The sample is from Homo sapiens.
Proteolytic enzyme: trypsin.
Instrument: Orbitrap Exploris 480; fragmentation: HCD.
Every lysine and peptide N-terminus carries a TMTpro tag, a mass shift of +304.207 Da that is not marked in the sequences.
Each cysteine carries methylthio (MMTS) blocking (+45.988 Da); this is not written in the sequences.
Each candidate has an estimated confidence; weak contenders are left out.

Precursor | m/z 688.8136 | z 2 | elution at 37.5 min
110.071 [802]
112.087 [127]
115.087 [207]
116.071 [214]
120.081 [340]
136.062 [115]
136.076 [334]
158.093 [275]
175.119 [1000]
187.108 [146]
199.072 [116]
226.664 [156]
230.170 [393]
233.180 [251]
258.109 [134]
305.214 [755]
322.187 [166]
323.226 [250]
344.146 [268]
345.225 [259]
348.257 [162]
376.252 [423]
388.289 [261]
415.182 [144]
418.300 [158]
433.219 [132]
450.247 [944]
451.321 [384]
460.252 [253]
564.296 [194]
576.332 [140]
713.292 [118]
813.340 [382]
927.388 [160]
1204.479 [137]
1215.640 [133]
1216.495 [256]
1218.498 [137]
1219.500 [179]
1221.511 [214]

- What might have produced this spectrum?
  GSDCVDQFR - secure

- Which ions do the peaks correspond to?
  112.09 = imm R-NH3, 120.08 = imm F, 158.09 = y1-NH3, 175.12 = y1, 305.21 = tag ion, 322.19 = y2, 433.22 = y3-NH3, 450.25 = y3, 564.30 = b3, 713.29 = b4, 813.34 = y6, 927.39 = b6

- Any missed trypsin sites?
  None were missed.

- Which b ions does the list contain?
  b3, b4 and b6.